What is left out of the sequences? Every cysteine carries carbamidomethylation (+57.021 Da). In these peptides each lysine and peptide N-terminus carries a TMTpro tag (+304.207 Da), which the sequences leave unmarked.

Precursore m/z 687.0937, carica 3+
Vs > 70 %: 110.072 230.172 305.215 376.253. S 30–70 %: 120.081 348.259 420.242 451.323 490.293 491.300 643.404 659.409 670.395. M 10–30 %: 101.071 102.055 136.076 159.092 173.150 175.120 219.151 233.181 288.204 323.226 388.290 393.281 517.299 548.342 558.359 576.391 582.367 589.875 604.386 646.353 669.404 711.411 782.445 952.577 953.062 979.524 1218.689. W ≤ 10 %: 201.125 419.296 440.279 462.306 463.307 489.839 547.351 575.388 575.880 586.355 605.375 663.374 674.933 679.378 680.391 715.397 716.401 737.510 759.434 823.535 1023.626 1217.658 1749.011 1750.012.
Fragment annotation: 451.323 is y1 +K, 582.367 is y2 +M, 711.411 is y3 +E, 782.445 is y4 +A, 489.839 is b3++ +KLQ, 589.875 is b5++ +AE, 674.933 is b7++ +VA, 101.071 is immonium Q, 102.055 is immonium E, 305.215 is whole tag
First choice: KLQAEVAEMK
Assignment confidence: good
Other possibilities: none
Mods: only the fixed ones
Chemical formula: C73[13C]21H162N16[15N]6O25S
Mass error: +12.8 ppm
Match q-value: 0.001
Source protein: Kinesin-like protein KIF21B (Kif21b, Q9QXL1)
Organism: Mus musculus
Measured neutral mass: 2058.259 Da
Order taken from the database: K1-Q3, A4-E5

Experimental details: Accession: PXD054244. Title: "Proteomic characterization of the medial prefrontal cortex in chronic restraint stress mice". Taxonomy: Mus musculus. Sample details: material: medial prefrontal cortex. Protease used: trypsin. The instrument in this experiment was Orbitrap Fusion Lumos.